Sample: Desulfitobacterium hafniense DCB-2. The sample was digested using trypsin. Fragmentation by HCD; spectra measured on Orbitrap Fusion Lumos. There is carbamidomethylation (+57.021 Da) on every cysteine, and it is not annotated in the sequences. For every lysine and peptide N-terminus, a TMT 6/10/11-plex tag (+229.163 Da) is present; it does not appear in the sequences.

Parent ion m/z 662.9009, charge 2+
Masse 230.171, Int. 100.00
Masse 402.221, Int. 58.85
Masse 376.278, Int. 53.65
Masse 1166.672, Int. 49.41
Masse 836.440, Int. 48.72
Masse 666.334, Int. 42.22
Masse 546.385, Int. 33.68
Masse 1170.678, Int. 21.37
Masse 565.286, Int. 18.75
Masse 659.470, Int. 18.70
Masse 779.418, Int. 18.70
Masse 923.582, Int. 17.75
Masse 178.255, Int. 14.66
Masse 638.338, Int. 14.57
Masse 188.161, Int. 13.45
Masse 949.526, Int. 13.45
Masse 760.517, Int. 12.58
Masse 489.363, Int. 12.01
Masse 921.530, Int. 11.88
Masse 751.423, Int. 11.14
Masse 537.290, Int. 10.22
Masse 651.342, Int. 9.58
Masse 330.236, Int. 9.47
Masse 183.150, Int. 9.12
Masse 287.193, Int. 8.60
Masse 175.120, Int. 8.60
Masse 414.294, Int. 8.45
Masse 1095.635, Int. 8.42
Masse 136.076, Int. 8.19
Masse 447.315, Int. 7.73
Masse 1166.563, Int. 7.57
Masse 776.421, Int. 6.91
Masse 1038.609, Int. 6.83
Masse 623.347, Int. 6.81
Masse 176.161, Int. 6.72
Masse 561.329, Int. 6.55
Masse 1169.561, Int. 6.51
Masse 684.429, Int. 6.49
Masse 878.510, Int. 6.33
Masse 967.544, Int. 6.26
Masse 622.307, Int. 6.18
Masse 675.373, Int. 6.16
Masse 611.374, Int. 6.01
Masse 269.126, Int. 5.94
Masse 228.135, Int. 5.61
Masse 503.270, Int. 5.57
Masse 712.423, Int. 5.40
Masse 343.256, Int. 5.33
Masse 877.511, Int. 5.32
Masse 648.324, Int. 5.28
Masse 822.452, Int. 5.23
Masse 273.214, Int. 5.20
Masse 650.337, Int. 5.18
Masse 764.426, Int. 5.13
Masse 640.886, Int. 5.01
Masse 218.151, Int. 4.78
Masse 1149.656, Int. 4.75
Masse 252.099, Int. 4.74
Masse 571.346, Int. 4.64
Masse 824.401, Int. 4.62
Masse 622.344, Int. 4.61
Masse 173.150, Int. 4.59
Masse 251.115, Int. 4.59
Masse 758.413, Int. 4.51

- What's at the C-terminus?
  The residue is lysine (K).

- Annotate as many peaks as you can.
  376.278 (y_1 +K) | 489.363 (y_2 +I) | 546.385 (y_3 +G) | 659.470 (y_4 +L) | 330.236 (y_4^2) | 760.517 (y_5 +T) | 923.582 (y_6 +Y) | 1038.609 (y_7 +N[+0.9840]) | 287.193 (b_1 +G) | 402.221 (b_2 +N[+0.9840]) | 565.286 (b_3 +Y) | 666.334 (b_4 +T) | 779.418 (b_5 +L) | 836.440 (b_6 +G) | 949.526 (b_7 +I) | 648.324 (b_4-H2O) | 537.290 (a_3) | 638.338 (a_4) | 751.423 (a_5) | 921.530 (a_7) | 136.076 (Y immonium) | 230.171 (whole tag)

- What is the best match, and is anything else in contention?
  GN[+0.9840]YTLGIK (0.99)

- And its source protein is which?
  Large ribosomal subunit protein uL5 (rplE, B8G1X8), residues 126 to 133.

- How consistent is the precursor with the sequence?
  Expected m/z 662.8975; deviation +5.2 ppm.